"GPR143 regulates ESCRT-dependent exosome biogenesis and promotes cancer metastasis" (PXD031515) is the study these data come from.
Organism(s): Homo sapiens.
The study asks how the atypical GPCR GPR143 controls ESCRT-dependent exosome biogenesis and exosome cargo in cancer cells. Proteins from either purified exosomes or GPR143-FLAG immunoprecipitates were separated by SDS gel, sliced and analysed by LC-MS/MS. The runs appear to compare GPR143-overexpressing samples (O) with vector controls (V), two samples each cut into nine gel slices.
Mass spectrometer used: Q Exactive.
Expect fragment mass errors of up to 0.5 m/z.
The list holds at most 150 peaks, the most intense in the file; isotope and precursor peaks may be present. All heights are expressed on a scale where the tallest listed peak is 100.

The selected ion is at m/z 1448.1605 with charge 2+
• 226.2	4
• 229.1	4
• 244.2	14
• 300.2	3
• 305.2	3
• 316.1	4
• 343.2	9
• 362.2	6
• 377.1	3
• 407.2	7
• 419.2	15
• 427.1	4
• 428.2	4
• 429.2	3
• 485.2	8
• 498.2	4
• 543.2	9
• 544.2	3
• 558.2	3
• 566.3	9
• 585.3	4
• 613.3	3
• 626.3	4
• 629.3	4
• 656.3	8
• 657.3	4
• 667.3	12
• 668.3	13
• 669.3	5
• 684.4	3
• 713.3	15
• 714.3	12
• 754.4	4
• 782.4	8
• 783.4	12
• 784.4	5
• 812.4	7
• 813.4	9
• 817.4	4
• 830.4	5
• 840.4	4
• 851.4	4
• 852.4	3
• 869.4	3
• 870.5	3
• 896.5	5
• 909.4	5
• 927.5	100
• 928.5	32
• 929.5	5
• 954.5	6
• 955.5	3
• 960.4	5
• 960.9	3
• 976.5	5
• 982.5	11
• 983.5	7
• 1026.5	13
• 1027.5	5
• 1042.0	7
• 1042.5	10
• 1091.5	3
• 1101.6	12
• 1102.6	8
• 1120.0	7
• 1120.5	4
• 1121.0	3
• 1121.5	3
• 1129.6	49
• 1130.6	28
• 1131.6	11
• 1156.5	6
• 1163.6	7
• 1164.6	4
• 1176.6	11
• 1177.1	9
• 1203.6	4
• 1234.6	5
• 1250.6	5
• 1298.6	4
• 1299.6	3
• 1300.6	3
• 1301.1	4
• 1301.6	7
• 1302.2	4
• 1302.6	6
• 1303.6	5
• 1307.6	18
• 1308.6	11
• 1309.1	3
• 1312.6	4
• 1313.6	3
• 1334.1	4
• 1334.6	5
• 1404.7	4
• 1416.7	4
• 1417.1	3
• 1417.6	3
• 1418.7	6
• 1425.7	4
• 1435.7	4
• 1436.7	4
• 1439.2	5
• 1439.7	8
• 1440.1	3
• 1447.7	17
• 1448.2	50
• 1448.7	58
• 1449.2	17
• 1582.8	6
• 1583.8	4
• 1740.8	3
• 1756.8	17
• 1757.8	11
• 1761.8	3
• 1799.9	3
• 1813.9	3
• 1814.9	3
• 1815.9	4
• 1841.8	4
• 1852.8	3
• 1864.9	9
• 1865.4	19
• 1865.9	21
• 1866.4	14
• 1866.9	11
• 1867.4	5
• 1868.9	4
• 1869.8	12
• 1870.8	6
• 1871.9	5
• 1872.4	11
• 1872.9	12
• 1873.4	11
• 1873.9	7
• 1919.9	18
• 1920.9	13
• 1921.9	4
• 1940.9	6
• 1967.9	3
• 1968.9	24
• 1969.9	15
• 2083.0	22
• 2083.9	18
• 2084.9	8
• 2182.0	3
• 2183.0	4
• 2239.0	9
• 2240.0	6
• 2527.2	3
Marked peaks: -
Putative peptide: unassigned